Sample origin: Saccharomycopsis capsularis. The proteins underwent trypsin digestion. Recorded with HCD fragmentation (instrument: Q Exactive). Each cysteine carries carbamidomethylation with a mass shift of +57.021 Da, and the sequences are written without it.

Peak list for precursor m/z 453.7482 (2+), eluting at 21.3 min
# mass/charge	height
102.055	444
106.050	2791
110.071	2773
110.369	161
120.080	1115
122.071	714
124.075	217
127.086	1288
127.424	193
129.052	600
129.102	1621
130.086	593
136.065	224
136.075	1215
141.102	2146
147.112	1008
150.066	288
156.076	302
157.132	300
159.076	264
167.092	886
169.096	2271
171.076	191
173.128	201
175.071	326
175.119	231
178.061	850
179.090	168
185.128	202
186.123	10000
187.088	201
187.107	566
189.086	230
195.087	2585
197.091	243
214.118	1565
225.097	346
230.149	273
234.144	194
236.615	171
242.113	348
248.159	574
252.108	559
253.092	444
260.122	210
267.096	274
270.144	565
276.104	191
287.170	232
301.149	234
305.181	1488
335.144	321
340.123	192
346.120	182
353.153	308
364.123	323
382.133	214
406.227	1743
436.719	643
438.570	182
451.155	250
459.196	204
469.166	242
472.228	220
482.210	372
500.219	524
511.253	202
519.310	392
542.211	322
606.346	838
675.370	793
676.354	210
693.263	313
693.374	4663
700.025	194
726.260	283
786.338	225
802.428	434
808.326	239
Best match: NVSSLTGTK
ID confidence: 99%
Elemental formula: C37H67N11O15; Calculated monoisotopic mass: 905.4818 Da; Error: +0.0 ppm; Matched intensity: 51%
Fragment assignments: y1-18 129.102; y1-17 130.086; y1 147.112; internal TG 159.076; internal VS-18 169.096; internal SS 175.071; a2 186.123; internal VS 187.107; b2-17 197.091; b2 214.118; y2-18 230.149; internal TGT-18 242.113; y2 248.159; internal TGT 260.122; y3-18 287.170; b3 301.149; y3 305.181; y4 406.227; y5 519.310; y6 606.346; y7-18 675.370; y7-17 676.354; y7 693.374